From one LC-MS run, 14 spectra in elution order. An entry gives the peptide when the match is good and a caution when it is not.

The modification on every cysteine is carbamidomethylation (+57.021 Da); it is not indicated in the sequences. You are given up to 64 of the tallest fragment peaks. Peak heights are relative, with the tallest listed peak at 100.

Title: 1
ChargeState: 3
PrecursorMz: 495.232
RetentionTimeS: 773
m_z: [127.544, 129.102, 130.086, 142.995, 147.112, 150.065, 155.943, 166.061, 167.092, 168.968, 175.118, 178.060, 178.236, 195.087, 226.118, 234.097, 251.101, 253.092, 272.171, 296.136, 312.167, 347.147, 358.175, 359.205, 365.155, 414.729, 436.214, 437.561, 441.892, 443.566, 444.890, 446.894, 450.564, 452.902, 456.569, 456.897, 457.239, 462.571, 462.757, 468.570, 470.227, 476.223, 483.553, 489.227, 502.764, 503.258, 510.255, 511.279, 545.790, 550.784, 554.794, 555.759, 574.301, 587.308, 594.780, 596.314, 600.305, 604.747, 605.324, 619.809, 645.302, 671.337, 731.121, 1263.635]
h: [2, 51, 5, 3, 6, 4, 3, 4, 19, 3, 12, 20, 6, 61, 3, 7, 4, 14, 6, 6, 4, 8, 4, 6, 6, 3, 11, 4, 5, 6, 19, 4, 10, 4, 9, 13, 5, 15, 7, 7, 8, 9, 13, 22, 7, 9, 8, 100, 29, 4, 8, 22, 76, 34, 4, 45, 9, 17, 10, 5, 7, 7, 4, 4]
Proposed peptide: no confident match

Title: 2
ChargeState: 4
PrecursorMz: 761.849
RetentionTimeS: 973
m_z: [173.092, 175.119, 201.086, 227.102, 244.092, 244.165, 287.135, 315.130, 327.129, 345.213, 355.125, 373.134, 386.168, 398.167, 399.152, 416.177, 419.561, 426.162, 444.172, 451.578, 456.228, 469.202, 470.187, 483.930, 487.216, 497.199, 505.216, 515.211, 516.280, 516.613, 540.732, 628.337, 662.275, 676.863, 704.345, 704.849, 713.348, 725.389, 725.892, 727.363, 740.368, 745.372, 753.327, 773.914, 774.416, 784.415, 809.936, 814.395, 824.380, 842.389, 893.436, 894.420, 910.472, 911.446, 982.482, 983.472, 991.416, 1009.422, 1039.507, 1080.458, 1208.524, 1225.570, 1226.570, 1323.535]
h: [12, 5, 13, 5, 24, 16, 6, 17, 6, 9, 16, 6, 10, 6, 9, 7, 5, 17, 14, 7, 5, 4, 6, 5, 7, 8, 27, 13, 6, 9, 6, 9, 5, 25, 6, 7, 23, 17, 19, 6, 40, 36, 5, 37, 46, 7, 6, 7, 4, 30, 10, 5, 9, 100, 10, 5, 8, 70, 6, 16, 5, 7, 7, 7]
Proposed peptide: unidentified

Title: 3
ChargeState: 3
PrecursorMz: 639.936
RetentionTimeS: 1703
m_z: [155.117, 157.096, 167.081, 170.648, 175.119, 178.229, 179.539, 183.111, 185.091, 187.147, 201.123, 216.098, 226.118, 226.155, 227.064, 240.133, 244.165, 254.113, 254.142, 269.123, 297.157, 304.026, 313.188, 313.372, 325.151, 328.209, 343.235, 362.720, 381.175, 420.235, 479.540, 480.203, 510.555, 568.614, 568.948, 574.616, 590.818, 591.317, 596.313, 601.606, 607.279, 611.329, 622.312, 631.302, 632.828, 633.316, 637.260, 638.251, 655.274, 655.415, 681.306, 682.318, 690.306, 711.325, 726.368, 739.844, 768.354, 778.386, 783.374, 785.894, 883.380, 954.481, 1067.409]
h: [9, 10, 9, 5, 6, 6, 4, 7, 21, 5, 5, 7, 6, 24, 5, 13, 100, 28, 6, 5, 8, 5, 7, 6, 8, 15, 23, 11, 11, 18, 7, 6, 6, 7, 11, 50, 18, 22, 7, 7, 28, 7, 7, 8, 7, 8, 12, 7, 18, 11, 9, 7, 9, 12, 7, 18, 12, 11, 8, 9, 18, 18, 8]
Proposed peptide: S(ph)PSADQSLDDS(ph)PSKVPK 80% / SPSADQS(ph)LDDS(ph)PSKVPK 10% / SPS(ph)ADQSLDDS(ph)PSKVPK 5%
The doubt is over which residue is modified.
Peak labels (first sequence):
- 244.17: y(2)
- 607.28: prec-H3PO4 3+
- 254.11: b(3)-H3PO4
- 226.16: y(2)-H2O
- 343.24: y(3)
- 185.09: internal-PS
- 655.27: b(7)-H3PO4
- 420.24: y(8)-H3PO4 2+
- 883.38: b(9)-H3PO4
- 954.48: y(9)-H3PO4
- 328.21: y(6) 2+
- 768.35: b(8)-H3PO4
- 778.39: y(15)-H3PO4 2+
- 362.72: y(7)-H3PO4 2+
- 655.42: y(6)
- 157.10: internal-PS-CO
- 167.08: b(2)-H3PO4
- 325.15: b(4)-H3PO4
- 682.32: y(12)-NH3 2+
- 216.10: internal-QS
- 313.19: internal-PSK
- 183.11: internal-SL-H2O
- 201.12: internal-SL

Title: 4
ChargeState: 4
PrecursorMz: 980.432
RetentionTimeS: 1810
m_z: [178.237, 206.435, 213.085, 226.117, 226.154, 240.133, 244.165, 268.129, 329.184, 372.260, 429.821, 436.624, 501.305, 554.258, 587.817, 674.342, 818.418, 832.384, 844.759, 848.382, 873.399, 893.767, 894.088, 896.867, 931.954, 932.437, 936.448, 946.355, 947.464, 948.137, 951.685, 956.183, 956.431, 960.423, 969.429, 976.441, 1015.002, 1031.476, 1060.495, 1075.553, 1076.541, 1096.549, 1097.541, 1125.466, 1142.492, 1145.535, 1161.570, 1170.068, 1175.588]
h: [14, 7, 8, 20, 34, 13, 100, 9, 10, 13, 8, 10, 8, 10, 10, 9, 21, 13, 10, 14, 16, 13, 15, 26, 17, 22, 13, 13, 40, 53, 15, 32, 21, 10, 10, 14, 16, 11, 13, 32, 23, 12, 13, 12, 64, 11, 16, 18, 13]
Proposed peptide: no peptide assigned

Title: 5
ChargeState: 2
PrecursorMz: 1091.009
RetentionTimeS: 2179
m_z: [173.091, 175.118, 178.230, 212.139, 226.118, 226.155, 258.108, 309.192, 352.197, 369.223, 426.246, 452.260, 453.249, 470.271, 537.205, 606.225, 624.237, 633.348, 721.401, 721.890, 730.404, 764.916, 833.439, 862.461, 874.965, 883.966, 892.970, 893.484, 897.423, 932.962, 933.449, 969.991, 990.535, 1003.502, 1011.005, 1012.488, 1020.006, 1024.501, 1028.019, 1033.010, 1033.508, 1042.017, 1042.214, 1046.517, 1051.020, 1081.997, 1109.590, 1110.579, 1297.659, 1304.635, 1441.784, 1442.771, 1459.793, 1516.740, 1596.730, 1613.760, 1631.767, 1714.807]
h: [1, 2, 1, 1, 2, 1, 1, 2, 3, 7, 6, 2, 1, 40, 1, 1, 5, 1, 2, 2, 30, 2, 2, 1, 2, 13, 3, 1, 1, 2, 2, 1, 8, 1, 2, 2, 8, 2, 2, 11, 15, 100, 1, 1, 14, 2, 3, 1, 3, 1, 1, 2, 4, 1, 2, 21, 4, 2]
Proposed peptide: SGGDTHS(ph)PPRGLGPSIDTPPR 99%
Modifications: phosphorylation on S7
Formula: C88H142N29O34P
Monoisotopic mass: 2180.0012 Da
Matched intensity: 71%
Bonds covered: 8 of 20
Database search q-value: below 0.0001
Residues whose order the peaks leave open: S1-D4, T5-S7, G11-I16
Peak labels:
- 1042.02: prec-H3PO4 2+
- 470.27: y(4)
- 730.40: y(14) 2+
- 1613.76: b(17)-H3PO4
- 883.97: y(17)-H3PO4 2+
- 369.22: y(3)
- 624.24: b(7)-H3PO4
- 1459.79: y(14)
- 352.20: y(3)-NH3
- 1109.59: y(11)
- 1442.77: y(14)-NH3
- 764.92: y(15)-H3PO4 2+
- 721.89: y(14)-NH3 2+
- 1596.73: b(16)
- 175.12: y(1)
- 452.26: y(4)-H2O
- 932.96: y(17) 2+
- 721.40: y(14)-H2O 2+
- 1714.81: b(18)-H3PO4
- 1082.00: prec-H2O 2+
- 833.44: y(16)-H3PO4 2+
- 633.35: y(12) 2+
- 1441.78: y(14)-H2O
- 969.99: y(19)-H3PO4 2+
- 453.25: y(4)-NH3
- 537.21: b(6)-H2O

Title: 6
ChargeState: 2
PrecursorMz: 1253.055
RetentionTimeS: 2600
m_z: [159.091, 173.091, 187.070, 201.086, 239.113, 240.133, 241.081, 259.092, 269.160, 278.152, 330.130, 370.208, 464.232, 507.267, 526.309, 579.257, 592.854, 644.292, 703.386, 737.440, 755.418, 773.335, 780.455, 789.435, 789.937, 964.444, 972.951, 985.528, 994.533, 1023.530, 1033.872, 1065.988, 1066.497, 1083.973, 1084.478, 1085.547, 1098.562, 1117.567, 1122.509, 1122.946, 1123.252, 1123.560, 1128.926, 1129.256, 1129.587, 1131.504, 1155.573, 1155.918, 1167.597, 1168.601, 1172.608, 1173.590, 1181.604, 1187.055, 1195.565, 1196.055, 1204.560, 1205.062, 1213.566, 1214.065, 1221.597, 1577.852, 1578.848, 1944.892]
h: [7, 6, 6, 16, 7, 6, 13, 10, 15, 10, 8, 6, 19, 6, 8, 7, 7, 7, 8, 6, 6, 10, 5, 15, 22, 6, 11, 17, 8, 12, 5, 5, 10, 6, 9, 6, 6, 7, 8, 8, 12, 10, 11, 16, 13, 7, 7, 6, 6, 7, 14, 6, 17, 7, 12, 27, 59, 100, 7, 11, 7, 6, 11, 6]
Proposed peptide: KIAELEEERS(ph)QGSTSNSDWMK 40% / KIAELEEERSQGS(ph)TSNSDWMK 15% / KIAELEEERSQGSTS(ph)NSDWMK 15% / KIAELEEERSQGSTSNS(ph)DWMK 10% / another sequence or form 20%
The doubt is over which residue is modified.
Peak labels (first sequence):
- 464.23: y(3)
- 278.15: y(2)
- 579.26: y(4)
- 159.09: W immonium
- 1168.60: b(10)-H3PO4 isotope
- 1098.56: b(9)
- 1167.60: b(10)-H3PO4

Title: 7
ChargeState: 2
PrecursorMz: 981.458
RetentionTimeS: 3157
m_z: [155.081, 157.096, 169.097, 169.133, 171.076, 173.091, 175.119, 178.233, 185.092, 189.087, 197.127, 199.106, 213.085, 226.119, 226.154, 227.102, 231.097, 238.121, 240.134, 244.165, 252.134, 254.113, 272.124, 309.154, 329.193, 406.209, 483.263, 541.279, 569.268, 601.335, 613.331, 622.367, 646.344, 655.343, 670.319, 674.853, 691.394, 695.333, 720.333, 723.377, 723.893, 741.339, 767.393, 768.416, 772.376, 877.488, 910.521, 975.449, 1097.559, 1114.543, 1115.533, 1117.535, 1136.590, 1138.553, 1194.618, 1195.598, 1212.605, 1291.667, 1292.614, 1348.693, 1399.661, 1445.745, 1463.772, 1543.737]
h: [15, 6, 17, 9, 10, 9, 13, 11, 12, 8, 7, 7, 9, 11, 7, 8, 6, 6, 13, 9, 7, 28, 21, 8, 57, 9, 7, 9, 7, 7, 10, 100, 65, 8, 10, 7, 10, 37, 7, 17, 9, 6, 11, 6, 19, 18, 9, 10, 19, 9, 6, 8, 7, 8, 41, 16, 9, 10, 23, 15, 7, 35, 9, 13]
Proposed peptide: STTEPGPPGYSVS(ph)PPVPGR 95% / STTEPGPPGYS(ph)VSPPVPGR 5%
The doubt is over which residue is modified.
Modifications: phosphorylation on S13
Formula: C83H129N22O31P
Monoisotopic mass: 1960.8932 Da
Matched intensity: 66%
Bonds covered: 8 of 18
Residues whose order the peaks leave open: S1-T2, T3-E4, P5-G6, P8-Y10, S11-S13, P14-V16, P17-G18
Peak labels (first sequence):
- 622.37: y(6)
- 646.34: y(13)-H3PO4 2+
- 329.19: y(3)
- 1194.62: y(12)-H3PO4
- 695.33: y(13) 2+
- 1445.75: y(15)-H3PO4
- 1292.61: y(12)
- 272.12: b(3)-H2O
- 1097.56: y(11)-H3PO4
- 772.38: y(15) 2+
- 877.49: y(9)-H3PO4
- 723.38: y(15)-H3PO4 2+
- 155.08: internal-PG
- 1348.69: y(14)-H3PO4
- 175.12: y(1)
- 1543.74: y(15)
- 1291.67: y(13)-H3PO4
- 691.39: y(7)-H3PO4
- 171.08: b(2)-H2O
- 975.45: y(9)
- 406.21: internal-PGPPG
- 169.13: internal-PV-CO
- 189.09: b(2)
- 227.10: internal-EP
- 309.15: internal-GPPG
- 674.85: y(14)-H3PO4 2+
- 252.13: internal-PGP
- 197.13: internal-PV
- 199.11: internal-EP-CO
- 231.10: internal-TE

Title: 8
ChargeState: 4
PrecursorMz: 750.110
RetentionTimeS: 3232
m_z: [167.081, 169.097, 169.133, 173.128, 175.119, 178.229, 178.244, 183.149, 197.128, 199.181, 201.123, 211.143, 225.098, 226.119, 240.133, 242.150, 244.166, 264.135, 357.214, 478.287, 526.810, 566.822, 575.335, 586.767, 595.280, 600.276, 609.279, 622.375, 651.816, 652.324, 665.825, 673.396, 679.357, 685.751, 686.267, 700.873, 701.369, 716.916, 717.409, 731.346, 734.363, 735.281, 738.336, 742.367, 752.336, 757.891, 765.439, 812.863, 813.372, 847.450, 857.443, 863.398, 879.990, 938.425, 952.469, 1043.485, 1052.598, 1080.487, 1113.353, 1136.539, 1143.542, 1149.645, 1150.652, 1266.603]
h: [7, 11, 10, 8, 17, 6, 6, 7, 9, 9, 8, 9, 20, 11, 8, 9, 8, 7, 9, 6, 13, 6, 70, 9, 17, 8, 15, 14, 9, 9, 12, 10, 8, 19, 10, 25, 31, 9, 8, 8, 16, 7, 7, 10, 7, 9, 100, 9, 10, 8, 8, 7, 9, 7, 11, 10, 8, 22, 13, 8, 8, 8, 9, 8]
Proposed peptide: SHS(ph)DNGTDAFKEVPSPVPPPHVPPRPR 65% / SHSDNGT(ph)DAFKEVPSPVPPPHVPPRPR 20% / another sequence or form 15%
The doubt is over which residue is modified.
Peak labels (first sequence):
- 765.44: y(14) 2+
- 575.34: y(10) 2+
- 225.10: b(2)
- 175.12: y(1)
- 622.38: y(5)
- 526.81: y(9) 2+
- 673.40: y(12) 2+
- 357.21: internal-KEV
- 716.92: y(13) 2+
- 1052.60: y(9)
- 566.82: y(10)-NH3 2+
- 478.29: y(8) 2+

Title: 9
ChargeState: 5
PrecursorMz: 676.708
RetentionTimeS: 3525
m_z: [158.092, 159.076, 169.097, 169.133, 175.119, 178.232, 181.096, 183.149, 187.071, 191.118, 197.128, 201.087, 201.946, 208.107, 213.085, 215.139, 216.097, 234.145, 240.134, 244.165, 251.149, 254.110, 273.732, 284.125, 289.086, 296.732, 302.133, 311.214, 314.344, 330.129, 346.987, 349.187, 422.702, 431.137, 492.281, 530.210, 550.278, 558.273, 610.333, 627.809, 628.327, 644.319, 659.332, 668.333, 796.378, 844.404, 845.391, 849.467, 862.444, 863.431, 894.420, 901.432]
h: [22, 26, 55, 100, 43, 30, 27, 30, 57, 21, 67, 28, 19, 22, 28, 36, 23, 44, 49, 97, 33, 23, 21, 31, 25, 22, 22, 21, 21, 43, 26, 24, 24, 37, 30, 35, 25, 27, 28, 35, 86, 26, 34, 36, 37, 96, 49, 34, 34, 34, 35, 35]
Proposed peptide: unassigned

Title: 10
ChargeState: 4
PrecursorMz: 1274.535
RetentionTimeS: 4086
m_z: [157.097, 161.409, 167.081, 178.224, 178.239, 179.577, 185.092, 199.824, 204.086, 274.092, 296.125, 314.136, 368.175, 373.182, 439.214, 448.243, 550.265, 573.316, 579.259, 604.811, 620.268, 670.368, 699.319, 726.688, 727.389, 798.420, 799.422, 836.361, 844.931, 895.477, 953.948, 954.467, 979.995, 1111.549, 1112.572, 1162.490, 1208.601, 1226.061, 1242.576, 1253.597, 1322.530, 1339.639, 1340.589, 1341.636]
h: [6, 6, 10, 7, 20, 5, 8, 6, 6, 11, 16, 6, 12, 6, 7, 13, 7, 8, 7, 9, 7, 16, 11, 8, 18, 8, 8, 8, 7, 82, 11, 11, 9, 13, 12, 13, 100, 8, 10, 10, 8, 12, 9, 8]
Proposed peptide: unidentified

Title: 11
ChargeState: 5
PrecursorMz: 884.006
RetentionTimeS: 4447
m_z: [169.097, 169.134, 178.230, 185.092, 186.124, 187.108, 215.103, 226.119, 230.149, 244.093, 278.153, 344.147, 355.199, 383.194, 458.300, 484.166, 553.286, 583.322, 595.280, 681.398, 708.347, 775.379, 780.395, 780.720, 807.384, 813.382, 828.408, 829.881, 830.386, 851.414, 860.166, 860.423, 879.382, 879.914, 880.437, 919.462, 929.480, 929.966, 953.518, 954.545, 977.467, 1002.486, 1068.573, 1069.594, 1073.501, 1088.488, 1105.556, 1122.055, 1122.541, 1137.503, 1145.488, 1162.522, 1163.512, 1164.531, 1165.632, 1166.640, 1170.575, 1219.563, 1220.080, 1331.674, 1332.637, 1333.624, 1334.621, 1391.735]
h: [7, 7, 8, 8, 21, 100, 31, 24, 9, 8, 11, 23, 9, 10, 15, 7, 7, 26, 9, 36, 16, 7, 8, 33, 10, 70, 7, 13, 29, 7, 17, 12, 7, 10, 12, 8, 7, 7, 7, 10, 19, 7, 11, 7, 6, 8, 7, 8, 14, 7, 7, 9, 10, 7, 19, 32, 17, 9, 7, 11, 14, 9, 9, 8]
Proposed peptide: DVEMGNS(ph)VIEENEMKKPYQLIAQDNEPEKPVADSETKM 35% / DVEMGNSVIEENEMKKPY(ph)QLIAQDNEPEKPVADSETKM 25% / another sequence or form 40%
The doubt is over which residue is modified.
Peak labels (first sequence):
- 187.11: a(2)
- 215.10: b(2)
- 344.15: b(3)
- 977.47: y(9)
- 278.15: y(2)
- 1331.67: y(12)
- 383.19: internal-PVAD
- 355.20: internal-PEK
- 595.28: y(5)
- 1122.06: y(20) 2+
- 1105.56: y(10)
- 553.29: y(10) 2+

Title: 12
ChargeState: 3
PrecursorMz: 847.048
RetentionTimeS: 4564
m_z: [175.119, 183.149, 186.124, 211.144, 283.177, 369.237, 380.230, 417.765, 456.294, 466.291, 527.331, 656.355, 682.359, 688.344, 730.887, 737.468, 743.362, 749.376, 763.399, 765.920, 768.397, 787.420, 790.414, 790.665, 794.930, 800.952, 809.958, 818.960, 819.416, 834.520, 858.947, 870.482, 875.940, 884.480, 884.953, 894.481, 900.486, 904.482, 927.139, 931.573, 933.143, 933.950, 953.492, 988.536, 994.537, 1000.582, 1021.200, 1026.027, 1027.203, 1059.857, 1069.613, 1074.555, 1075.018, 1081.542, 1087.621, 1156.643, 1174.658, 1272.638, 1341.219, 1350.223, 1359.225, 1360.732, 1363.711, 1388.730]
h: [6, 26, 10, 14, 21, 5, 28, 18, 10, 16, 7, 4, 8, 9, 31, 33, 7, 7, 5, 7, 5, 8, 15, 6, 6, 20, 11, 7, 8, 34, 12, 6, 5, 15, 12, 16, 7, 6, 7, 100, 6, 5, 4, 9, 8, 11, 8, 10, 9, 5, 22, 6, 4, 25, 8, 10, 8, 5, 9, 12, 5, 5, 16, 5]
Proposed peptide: PPLQDHEWGGGEEGGGT(ph)KPGARAR 35% / another sequence or form 65%
Peak labels:
- 688.34: b(6)
- 175.12: y(1)

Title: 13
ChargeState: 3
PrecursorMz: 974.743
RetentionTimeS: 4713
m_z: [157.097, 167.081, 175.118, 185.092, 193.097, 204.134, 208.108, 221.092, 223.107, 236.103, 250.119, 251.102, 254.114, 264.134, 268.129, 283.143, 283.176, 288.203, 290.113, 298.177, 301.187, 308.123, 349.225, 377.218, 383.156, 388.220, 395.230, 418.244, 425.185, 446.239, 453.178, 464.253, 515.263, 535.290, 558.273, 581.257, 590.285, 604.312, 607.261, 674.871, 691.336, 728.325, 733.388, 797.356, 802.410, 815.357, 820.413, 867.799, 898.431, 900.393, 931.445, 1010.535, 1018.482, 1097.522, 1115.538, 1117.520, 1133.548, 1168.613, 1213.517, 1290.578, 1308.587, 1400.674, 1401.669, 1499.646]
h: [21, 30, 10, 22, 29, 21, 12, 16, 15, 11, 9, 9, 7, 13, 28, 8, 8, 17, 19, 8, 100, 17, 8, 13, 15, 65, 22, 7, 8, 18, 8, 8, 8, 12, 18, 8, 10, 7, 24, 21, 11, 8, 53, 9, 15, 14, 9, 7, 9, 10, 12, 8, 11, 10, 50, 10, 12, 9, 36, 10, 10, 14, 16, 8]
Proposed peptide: GYSYFTGSSPPLS(ph)PSTPSES(ph)PTFSPGK 35% / GYSYFTGSS(ph)PPLSPSTPSES(ph)PTFSPGK 35% / GYSYFTGS(ph)SPPLSPSTPSES(ph)PTFSPGK 10% / GYSYFT(ph)GSSPPLSPSTPSES(ph)PTFSPGK 5% / another sequence or form 15%
The doubt is over which residue is modified.
Peak labels (first sequence):
- 301.19: y(3)
- 388.22: y(4)
- 733.39: y(7)
- 1115.54: y(11)-H3PO4
- 1213.52: y(11)
- 167.08: internal-SP-H2O
- 193.10: a(2)
- 607.26: y(11) 2+
- 185.09: internal-SP
- 395.23: internal-SPPL
- 204.13: y(2)
- 157.10: internal-SP-CO
- 290.11: b(3)-H2O
- 558.27: y(11)-H3PO4 2+
- 308.12: b(3)
- 1401.67: y(14)-H3PO4 isotope
- 221.09: b(2)
- 802.41: y(8)-H3PO4
- 223.11: internal-YS-CO
- 1400.67: y(14)-H3PO4
- 931.45: y(9)-H3PO4
- 535.29: y(5)
- 1018.48: y(10)-H3PO4
- 900.39: y(8)
- 251.10: internal-YS
- 283.18: y(3)-H2O
- 453.18: b(4)-H2O

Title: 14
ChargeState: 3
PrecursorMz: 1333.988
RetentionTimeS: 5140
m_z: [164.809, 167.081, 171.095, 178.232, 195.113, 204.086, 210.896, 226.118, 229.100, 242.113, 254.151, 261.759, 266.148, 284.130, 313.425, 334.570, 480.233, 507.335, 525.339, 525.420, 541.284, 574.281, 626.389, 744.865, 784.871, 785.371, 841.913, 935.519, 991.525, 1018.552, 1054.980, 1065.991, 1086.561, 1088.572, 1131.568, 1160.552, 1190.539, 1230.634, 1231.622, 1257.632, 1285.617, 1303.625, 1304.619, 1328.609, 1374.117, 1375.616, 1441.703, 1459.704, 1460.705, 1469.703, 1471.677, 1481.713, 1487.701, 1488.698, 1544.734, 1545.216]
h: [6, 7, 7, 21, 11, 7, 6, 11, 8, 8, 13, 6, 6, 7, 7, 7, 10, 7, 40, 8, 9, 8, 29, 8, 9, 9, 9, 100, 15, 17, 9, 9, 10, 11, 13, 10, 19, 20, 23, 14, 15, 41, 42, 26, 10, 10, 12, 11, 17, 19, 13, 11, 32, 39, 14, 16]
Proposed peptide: IPQEPRPSPEGDPSPPPPPTPMSALVPDT(ph)PPDTPPALK 60% / another sequence or form 40%
Peak labels:
- 935.52: y(9)
- 1304.62: b(12) isotope
- 1303.63: b(12)
- 525.34: y(5)
- 1488.70: b(14) isotope
- 1487.70: b(14)
- 626.39: y(6)
- 1328.61: y(12)
- 1230.63: y(12)-H3PO4
- 1469.70: b(14)-H2O
- 1018.55: y(10)-H3PO4
- 1285.62: b(12)-H2O
- 1131.57: b(10)
- 266.15: internal-PPA

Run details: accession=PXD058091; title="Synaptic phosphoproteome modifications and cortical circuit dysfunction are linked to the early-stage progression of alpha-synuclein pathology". The biological material was derived from Mus musculus. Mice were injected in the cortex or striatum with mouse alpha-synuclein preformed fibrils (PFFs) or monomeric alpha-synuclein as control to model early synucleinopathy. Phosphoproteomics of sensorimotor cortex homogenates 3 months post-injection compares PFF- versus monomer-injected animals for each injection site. Conditions of this sample: strain: C57; material: sensorimotor cortex homogenate; treatment: alpha-synuclein preformed fibrils; time: 3 months post-injection; extract: phosphopeptide enrichment (PolyMAC). The proteins had been digested by trypsin. Fragmentation was carried out by HCD, with Orbitrap Fusion Lumos as the instrument.